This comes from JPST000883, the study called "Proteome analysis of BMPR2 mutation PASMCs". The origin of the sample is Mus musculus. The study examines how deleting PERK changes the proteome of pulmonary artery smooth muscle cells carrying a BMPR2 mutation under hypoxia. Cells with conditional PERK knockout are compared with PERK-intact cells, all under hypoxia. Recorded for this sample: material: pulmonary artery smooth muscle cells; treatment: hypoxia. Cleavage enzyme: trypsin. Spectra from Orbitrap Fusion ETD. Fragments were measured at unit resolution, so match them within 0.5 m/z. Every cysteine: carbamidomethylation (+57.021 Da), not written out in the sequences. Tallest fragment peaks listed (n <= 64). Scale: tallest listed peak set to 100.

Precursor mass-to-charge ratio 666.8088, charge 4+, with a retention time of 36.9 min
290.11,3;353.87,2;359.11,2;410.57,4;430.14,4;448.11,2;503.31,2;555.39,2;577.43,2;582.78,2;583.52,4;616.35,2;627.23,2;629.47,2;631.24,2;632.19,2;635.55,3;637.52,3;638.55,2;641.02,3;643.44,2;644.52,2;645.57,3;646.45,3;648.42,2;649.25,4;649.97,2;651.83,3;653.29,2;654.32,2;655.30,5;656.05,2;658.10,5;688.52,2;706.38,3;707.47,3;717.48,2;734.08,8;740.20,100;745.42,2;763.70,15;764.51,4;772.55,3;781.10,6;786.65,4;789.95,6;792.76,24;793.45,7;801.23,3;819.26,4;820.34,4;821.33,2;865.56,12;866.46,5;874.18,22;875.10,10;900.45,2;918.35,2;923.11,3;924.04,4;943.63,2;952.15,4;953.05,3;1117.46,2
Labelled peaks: 290.11 = b2; 359.11 = b3-H2O; 430.14 = b4-H2O; 448.11 = b4; 706.38 = y6; 763.70 = y20^3+; 792.76 = y21^3+; 801.23 = b8-H2O; 819.26 = b8; 865.56 = b15^2+; 874.18 = y14^2+; 918.35 = b9; 952.15 = y16^2+
Match: CESAPGCGVWQRPMIDNPNYKGK (confidence 0.99)
Modifications: only the fixed ones | Chemical formula: C113H174N34O35S3 | Intensity explained: 28% | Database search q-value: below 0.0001 | Source protein: Calnexin (Canx, P35564) | Protein positions: 361-383 | Protein's organism: Mus musculus | Measured neutral mass: 2663.206 Da | Order taken from the database: C1-E2, P5-C7, W10-I15, D16-N17, P18-K23